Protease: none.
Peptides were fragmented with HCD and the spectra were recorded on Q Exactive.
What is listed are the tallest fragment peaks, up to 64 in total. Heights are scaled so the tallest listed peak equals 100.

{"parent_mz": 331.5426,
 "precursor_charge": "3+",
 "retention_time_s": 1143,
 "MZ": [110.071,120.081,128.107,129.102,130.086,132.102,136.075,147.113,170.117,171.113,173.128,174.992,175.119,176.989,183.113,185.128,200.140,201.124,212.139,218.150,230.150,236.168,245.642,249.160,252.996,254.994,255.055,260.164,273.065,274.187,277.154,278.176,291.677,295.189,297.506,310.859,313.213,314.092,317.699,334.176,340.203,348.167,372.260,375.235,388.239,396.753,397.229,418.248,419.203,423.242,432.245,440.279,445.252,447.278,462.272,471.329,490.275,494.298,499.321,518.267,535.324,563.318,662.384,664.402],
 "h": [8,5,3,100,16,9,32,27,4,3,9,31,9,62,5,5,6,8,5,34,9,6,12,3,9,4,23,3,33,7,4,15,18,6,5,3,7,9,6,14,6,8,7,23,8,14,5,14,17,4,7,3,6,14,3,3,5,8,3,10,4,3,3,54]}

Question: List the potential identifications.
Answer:
  VTKGLYIAK | 0.99

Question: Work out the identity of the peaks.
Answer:
147.113 → y1
218.150 → y2
494.298 → y4
664.402 → y6
396.753 → y7²⁺
447.278 → y8²⁺
201.124 → b2
499.321 → b5
662.384 → b6
388.239 → b7²⁺
129.102 → y1-H2O
130.086 → y1-NH3
200.140 → y2-H2O
183.113 → b2-H2O
173.128 → a2
471.329 → a5
334.176 → internal GLY
462.272 → internal KGLY
136.075 → Imm-Y

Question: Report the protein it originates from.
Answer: Spartin (SPART, Q8N0X7), residues 473 to 481.

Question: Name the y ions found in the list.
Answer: y1, y2, y4, y6, y7 and y8.